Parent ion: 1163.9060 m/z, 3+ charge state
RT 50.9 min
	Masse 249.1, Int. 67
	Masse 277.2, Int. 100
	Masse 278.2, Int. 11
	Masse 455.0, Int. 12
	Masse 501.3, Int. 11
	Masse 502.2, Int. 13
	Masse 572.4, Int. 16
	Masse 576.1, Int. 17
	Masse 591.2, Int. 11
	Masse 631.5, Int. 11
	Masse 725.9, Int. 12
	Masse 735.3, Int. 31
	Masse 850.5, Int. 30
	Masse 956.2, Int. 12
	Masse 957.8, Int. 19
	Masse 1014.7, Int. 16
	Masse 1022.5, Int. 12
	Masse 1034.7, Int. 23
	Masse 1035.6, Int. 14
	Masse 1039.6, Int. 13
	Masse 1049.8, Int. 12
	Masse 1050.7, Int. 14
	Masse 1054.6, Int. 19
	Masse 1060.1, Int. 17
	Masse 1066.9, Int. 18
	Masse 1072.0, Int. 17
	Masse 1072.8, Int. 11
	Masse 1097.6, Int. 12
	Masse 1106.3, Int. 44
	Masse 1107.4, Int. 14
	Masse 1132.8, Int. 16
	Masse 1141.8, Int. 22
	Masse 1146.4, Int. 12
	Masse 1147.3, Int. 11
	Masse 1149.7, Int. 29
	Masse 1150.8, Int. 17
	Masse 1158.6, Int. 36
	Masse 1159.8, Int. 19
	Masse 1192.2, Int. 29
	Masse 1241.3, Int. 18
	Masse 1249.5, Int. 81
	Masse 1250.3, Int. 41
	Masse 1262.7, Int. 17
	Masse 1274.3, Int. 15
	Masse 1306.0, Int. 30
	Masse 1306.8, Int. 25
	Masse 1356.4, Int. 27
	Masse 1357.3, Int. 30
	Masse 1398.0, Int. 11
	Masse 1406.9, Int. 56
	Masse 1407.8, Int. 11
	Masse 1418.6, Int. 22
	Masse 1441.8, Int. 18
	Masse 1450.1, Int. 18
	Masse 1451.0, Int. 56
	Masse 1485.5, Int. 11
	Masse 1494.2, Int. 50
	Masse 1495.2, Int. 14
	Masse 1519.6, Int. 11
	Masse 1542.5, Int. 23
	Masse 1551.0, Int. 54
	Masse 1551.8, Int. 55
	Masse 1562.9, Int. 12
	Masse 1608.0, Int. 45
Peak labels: {"501.3": "y4", "572.4": "y5 +A", "850.5": "y7 +DY", "1034.7": "y9 +AI", "1149.7": "y10 +D", "1262.7": "y11 +I", "1562.9": "y14 +DNA", "956.2": "y17^2 +M[Oxidation]NS", "1106.3": "y20^2 +NAD", "1141.8": "y21^2 +A", "1192.2": "y22^2 +T", "1249.5": "y23^2 +N", "1306.0": "y24^2 +I", "1356.4": "y25^2 +T", "1406.9": "y26^2 +T", "1450.1": "y27^2 +S", "1494.2": "y28^2 +S", "1551.0": "y29^2 +N", "1072.0": "y30^3 +L", "277.2": "b2 +YL", "249.1": "a2", "1035.6": "y9 13C", "1150.8": "y10 13C"}
Plausible peptides:
* YLLNSSTTINTANADM[Oxidation]NSDNAIDAIDYALLKK 99%
PTMs: oxidation on M16
Elemental formula: C149H241N39O55S
Error: -0.6 ppm
Backbone bonds with an ion: 19 of 31
Observed mass: 3488.696 Da
Order not shown by the fragments: Y1-L2, N13-D15, M16-S18, D19-A21, A24-I25, D26-Y27, L29-K32

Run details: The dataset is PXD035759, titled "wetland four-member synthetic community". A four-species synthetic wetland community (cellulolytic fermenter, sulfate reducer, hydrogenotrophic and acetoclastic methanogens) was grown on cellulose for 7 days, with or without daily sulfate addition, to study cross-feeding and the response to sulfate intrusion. Sample details: organism: Ruminiclostridium cellulolyticum + Desulfovibrio vulgaris + Methanospirillum hungatei + Methanosaeta concilii; strain: H10 + Hildenborough + JF-1 + GP6; material: cells (quad-culture cell pellet); medium: modified VM medium with 10 g/L cellulose. Protease for the digest: trypsin. Spectra were recorded on LTQ Orbitrap Elite using HCD fragmentation. Fragment m/z values are accurate only to about 0.5.